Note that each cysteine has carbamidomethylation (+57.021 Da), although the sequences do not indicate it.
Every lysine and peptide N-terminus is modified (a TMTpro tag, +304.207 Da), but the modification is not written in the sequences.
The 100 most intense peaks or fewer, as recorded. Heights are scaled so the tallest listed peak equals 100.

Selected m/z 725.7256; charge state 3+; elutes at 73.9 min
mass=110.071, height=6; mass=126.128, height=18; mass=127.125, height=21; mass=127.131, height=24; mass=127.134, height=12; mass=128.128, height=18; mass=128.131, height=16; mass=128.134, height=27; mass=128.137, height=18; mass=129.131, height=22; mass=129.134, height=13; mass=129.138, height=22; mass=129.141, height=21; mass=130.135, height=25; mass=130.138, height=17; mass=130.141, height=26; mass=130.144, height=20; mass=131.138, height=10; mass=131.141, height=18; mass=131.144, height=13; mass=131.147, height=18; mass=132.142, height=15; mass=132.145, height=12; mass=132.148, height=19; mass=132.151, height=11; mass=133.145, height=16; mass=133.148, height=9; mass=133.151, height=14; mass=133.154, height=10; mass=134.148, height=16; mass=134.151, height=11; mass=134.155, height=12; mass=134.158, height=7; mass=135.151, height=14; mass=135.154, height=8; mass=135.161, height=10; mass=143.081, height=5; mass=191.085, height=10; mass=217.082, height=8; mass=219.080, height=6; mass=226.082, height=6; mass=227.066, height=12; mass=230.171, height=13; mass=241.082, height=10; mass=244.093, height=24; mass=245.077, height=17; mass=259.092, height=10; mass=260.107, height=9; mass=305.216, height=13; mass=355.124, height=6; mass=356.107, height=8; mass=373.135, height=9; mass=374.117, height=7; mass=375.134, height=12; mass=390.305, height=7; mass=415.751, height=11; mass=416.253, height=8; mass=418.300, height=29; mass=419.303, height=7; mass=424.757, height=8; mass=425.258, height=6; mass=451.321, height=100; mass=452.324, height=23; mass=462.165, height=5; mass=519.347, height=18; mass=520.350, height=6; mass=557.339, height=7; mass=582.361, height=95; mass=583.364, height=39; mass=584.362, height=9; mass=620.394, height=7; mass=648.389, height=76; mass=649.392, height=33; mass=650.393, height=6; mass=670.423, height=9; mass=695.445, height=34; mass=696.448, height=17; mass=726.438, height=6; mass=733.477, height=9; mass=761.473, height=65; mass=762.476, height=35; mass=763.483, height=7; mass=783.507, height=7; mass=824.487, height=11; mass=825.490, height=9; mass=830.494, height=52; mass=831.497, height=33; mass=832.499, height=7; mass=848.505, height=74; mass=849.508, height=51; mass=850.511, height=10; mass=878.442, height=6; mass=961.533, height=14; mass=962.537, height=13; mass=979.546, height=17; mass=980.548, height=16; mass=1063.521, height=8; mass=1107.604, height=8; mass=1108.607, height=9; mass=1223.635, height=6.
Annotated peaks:
451.321 → y1 +K
582.361 → y2 +M
695.445 → y3 +L
824.487 → y4 +E
418.300 → b1 +L
519.347 → b2 +T
648.389 → b3 +E
761.473 → b4 +L
848.505 → b5 +S
979.546 → b6 +M
1107.604 → b7 +Q
830.494 → b5-H2O
961.533 → b6-H2O
390.305 → a1
620.394 → a3
733.477 → a4
191.085 → int(SM-CO)
217.082 → int(DE-CO)
219.080 → int(SM)
227.066 → int(DE-H2O)
241.082 → int(EE-H2O)
244.093 → int(QD)
245.077 → int(DE)
259.092 → int(EE)
260.107 → int(MQ)
355.124 → int(QDE-H2O)
356.107 → int(DEE-H2O)
373.135 → int(QDE)
374.117 → int(DEE)
375.134 → int(MQD)
462.165 → int(SMQD)
305.216 → cleaved tag
126.128 → reporter
127.125 → reporter
127.131 → reporter
127.134 → reporter
128.128 → reporter
128.131 → reporter
128.134 → reporter
128.137 → reporter
129.131 → reporter
129.134 → reporter
129.138 → reporter
129.141 → reporter
130.135 → reporter
130.138 → reporter
130.141 → reporter
130.144 → reporter
131.138 → reporter
131.141 → reporter
131.144 → reporter
131.147 → reporter
132.142 → reporter
132.145 → reporter
132.148 → reporter
132.151 → reporter
133.145 → reporter
133.148 → reporter
133.151 → reporter
133.154 → reporter
134.148 → reporter
134.151 → reporter
134.155 → reporter
134.158 → reporter
135.151 → reporter
135.154 → reporter
135.161 → reporter
419.303 → b1 13C
452.324 → y1 13C
520.350 → b2 13C
583.364 → y2 13C
584.362 → y2 13C2
649.392 → b3 13C
650.393 → b3 13C2
696.448 → y3 13C
762.476 → b4 13C
763.483 → b4 13C2
825.490 → y4 13C
831.497 → b5-H2O 13C
832.499 → b5-H2O 13C2
849.508 → b5 13C
850.511 → b5 13C2
962.537 → b6-H2O 13C
980.548 → b6 13C
1108.607 → b7 13C
Best candidate: LTELSMQDEELMK 0.99
Molecular formula: C81[13C]14H161N17[15N]4O31S2
Calculated monoisotopic mass: 2174.1460 Da
Precursor mass error: +4.1 ppm
Matched intensity: 94%
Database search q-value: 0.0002
From protein: Mitochondrial import inner membrane translocase subunit Tim10 (TIMM10, P62072)
Measured neutral mass: 2174.155 Da
Order taken from the database: D8-E9

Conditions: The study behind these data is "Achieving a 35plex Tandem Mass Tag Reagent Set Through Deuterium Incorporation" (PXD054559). The sample is from Homo sapiens. The sample: material: cells. The protease used was trypsin. The method of fragmentation was HCD.